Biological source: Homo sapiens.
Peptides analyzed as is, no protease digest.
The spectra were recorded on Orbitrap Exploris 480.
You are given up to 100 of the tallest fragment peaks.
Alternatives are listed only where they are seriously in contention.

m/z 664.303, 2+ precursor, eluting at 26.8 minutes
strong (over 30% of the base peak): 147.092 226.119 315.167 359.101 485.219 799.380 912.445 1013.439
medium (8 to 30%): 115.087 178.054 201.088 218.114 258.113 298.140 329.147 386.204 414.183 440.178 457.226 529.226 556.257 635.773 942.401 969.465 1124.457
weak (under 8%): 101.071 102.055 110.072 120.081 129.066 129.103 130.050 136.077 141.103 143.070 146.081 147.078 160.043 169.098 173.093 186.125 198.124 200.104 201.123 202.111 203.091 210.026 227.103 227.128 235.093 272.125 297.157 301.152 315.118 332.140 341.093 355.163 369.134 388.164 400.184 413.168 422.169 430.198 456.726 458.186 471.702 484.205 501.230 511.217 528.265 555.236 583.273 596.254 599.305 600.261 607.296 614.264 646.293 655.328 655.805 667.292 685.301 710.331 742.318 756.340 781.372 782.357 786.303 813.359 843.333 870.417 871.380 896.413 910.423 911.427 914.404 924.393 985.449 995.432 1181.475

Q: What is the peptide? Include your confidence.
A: AEGAEAPC[Carbamidomethyl]GVAPQA
Conf.: 99%
Lower-ranked matches: nothing close

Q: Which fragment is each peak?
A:
mz,ion
101.071,imm. Q
102.055,imm. E
129.066,internal-GA
141.103,internal-AP-CO
169.098,internal-AP
173.093,a2
198.124,internal-PQ-CO
200.104,y2-H2O
201.088,b2
218.114,y2
226.119,internal-PQ
272.125,internal-AEA
297.157,y3-H2O
298.140,y3-NH3
301.152,a4
315.167,y3
329.147,b4
386.204,y4
388.164,internal-C[Carbamidomethyl]GVA
414.183,internal-PC[Carbamidomethyl]GV
430.198,a5
440.178,b5-H2O
458.186,b5
485.219,internal-PC[Carbamidomethyl]GVA
501.230,a6
511.217,b6-H2O
529.226,b6
685.301,y7-NH3
782.357,y8-NH3
799.380,y8
843.333,b9
870.417,y9
914.404,a10
924.393,b10-H2O
942.401,b10
985.449,a11
995.432,b11-H2O
1013.439,b11

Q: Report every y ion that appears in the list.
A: y2, y3, y4, y8 and y9.

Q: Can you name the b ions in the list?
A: b2, b4, b5, b6, b9, b10 and b11.